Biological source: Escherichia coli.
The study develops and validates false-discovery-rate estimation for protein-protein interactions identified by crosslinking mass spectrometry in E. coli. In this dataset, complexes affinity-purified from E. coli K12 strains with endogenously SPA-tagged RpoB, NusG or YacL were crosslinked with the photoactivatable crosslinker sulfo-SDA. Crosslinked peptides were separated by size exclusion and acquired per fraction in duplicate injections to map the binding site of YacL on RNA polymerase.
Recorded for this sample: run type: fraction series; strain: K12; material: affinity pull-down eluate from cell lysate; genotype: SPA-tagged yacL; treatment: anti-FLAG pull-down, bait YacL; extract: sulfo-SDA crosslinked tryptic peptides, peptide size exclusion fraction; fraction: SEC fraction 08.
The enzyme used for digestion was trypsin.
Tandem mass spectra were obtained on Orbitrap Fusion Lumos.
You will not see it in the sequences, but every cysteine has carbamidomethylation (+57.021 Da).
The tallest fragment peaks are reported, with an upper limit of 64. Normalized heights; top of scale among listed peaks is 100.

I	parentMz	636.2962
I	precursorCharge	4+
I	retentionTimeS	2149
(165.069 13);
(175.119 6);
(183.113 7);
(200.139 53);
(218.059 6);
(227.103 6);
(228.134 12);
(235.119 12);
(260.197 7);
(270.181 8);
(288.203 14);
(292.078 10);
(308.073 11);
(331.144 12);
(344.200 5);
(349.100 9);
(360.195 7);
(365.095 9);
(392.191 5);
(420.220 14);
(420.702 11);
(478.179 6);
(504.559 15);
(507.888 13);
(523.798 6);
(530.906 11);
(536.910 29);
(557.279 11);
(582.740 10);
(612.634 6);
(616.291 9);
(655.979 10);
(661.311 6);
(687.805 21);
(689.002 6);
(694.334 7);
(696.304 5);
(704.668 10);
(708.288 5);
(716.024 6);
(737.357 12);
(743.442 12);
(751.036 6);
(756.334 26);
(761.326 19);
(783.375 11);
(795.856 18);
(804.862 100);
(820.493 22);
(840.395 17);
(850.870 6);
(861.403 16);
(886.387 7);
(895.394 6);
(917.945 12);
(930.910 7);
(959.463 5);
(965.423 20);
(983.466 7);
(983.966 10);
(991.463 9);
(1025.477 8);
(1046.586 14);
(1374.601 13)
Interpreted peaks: {"175.119": "y1", "420.220": "y4", "557.279": "y5", "783.375": "y7", "392.191": "y7^2", "840.395": "y8", "420.702": "y8^2", "1025.477": "y10", "1374.601": "y13", "687.805": "y13^2", "756.334": "y14^2", "504.559": "y14^3", "804.862": "y15^2", "536.910": "y15^3", "861.403": "y16^2", "917.945": "y17^2", "983.466": "y18^2", "655.979": "y18^3", "689.002": "y19^3", "308.073": "b2", "365.095": "b3", "478.179": "b4", "708.288": "b6", "795.856": "y15-18^2", "218.059": "internal CG", "227.103": "internal PE", "235.119": "internal PH", "270.181": "internal GLV", "331.144": "internal CGL", "344.200": "internal LVM", "983.966": "y18^2 iso1"}
Rank 1: M(ox)CGLVMLLPHGYEGQGPEHSSAR (probable); MCGLVM(ox)LLPHGYEGQGPEHSSAR (unlikely)
Cleavages seen: 15 of 22 | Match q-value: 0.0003 | Source protein: 2-oxoglutarate dehydrogenase E1 component (sucA, P0AFG5) | Protein's organism: Escherichia coli | Precursor neutral mass: 2541.156 Da | Residues the ladder does not order: M1-C2, G11-E13, G14-Q15, P17-E18, S20-A22